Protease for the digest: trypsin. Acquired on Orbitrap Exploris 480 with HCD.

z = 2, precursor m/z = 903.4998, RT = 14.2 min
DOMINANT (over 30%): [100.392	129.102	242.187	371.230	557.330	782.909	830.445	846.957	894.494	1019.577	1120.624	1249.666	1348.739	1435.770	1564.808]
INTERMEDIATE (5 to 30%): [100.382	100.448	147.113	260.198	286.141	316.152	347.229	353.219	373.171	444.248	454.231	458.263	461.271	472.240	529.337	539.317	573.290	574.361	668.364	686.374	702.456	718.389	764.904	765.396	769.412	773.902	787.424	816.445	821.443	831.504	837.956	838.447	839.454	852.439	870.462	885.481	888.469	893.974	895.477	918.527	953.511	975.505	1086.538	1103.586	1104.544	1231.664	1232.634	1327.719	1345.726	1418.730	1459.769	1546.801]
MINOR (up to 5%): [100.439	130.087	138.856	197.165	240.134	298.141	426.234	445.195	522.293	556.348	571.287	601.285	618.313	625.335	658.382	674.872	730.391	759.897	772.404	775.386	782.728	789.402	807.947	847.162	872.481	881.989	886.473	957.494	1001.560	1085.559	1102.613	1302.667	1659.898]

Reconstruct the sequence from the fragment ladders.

The precursor has m/z 903.4998 and charge 2+, which gives a neutral mass of 1804.985 Da.

The y series goes from the C-terminus, and its starting value is water plus a proton (19.018):
y1 147.113: +128.095 = K
y2 260.198: +113.085 = L/I
y3 347.229: +87.031 = S
y4 461.271: +114.042 = N
y5 574.361: +113.090 = L/I
y6 702.456: +128.095 = K
y7 831.504: +129.048 = E
y8 918.527: +87.023 = S
y9 1019.577: +101.050 = T
y10 1120.624: +101.047 = T
y11 1249.666: +129.042 = E
y12 1348.739: +99.073 = V
y13 1435.770: +87.031 = S
y14 1564.808: +129.038 = E
The whole peptide (MH+) lies 241.18 above the last y ion, matching a gap that fits K + L/I (order open)

In the b series, reading runs from the N-terminus and begins at a proton (1.007):
b2 242.187: +241.180 = a gap that fits K + L/I (order open)
b3 371.230: +129.043 = E
b4 458.263: +87.033 = S
b5 557.330: +99.067 = V
b6 686.374: +129.044 = E
b7 787.424: +101.050 = T
b8 888.469: +101.045 = T
b9 975.505: +87.036 = S
b10 1104.544: +129.039 = E
b11 1232.634: +128.090 = K
b12 1345.726: +113.092 = L/I
b13 1459.769: +114.043 = N
b14 1546.801: +87.032 = S
b15 1659.898: +113.097 = L/I
Subtract the last b ion from the whole peptide (MH+, less water): 128.08 = K

Result: <gap 241.180>ESVETTSEKLNSLK, incomplete where a mass is shown. Read L as L or I.

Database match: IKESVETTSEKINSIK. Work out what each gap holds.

241.180: IK, 241.179 by calculation
The peptide's calculated mass is 1804.978 Da.

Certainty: 0.99
Interpreted peaks: 129.102 y1-H2O, 130.087 y1-NH3, 147.113 y1, 242.187 b2, 260.198 y2, 298.141 int. ESV-H2O, 316.152 int. ESV, 347.229 y3, 353.219 b3-H2O, 371.230 b3, 444.248 y4-NH3, 445.195 int. ESVE, 458.263 b4, 461.271 y4, 529.337 a5, 539.317 b5-H2O, 556.348 y5-H2O, 557.330 b5, 574.361 y5, 625.335 y11²⁺, 658.382 a6, 668.364 b6-H2O, 674.872 y12²⁺, 686.374 b6, 702.456 y6, 718.389 y13²⁺, 730.391 b13²⁺, 764.904 b14-H2O²⁺, 765.396 b14-NH3²⁺, 769.412 b7-H2O, 773.902 b14²⁺, 782.909 y14²⁺, 787.424 b7, 821.443 b15-H2O²⁺, 830.445 b15²⁺, 831.504 y7, 837.956 y15-H2O²⁺, 838.447 y15-NH3²⁺, 846.957 y15²⁺, 870.462 b8-H2O, 888.469 b8, 894.494 precursor-H2O²⁺, 918.527 y8, 957.494 b9-H2O, 975.505 b9, 1001.560 y9-H2O, 1019.577 y9, 1086.538 b10-H2O, 1102.613 y10-H2O, 1104.544 b10, 1120.624 y10, 1231.664 y11-H2O, 1232.634 b11, 1249.666 y11, 1327.719 b12-H2O, 1345.726 b12, 1348.739 y12, 1418.730 y13-NH3, 1435.770 y13, 1459.769 b13, 1546.801 b14, 1564.808 y14, 1659.898 b15